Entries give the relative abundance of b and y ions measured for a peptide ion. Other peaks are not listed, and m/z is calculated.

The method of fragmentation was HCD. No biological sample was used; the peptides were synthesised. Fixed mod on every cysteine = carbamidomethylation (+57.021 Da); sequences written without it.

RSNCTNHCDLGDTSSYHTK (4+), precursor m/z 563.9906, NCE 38
147.113 (39) [y1]
193.113 (15) [y3 2+]
244.140 (4) [b2]
248.160 (89) [y2]
259.611 (3) [b4 2+]
274.645 (8) [y4 2+]
318.161 (21) [y5 2+]
358.183 (44) [b3]
361.677 (23) [y6 2+]
382.479 (4) [b9 3+]
385.219 (145) [y3]
412.201 (20) [y7 2+]
435.685 (121) [b7 2+]
439.180 (5) [b11 3+]
515.701 (86) [b8 2+]
518.214 (30) [b4]
548.283 (83) [y4]
573.214 (999) [b9 2+]
619.262 (56) [b5]
629.756 (102) [b10 2+]
635.315 (194) [y5]
658.267 (151) [b11 2+]
715.780 (230) [b12 2+]
722.347 (177) [y6]
733.305 (226) [b6]
766.304 (7) [b13 2+]
809.820 (7) [b14 2+]
823.394 (28) [y7]
853.336 (38) [b15 2+]
870.364 (134) [b7]
938.421 (7) [y8]
995.443 (17) [y9]
1030.394 (5) [b8]
1145.421 (14) [b9]

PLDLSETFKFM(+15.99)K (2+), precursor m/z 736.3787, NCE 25
147.113 (115) [y1]
211.144 (429) [b2]
294.148 (174) [y2]
326.171 (999) [b3]
439.255 (448) [b4]
441.217 (300) [y3]
516.274 (13) [b9 2+]
517.255 (28) [y8 2+]
526.287 (178) [b5]
569.312 (161) [y4]
573.797 (79) [y9 2+]
589.808 (13) [b10 2+]
631.310 (590) [y10 2+]
655.330 (165) [b6]
663.326 (139) [b11 2+]
687.852 (350) [y11 2+]
716.380 (194) [y5]
756.377 (93) [b7]
817.428 (312) [y6]
903.446 (48) [b8]
946.470 (300) [y7]
1031.541 (117) [b9]
1033.502 (722) [y8]
1146.586 (270) [y9]
1178.609 (113) [b10]
1261.613 (578) [y10]
1325.645 (90) [b11]
1374.697 (82) [y11]

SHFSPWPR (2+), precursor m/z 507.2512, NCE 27
175.119 (18) [y1]
225.098 (813) [b2]
272.172 (46) [y2]
372.167 (254) [b3]
458.251 (7) [y3]
459.199 (76) [b4]
463.735 (207) [y7 2+]
555.304 (219) [y4]
642.336 (467) [y5]
742.331 (22) [b6]
789.404 (999) [y6]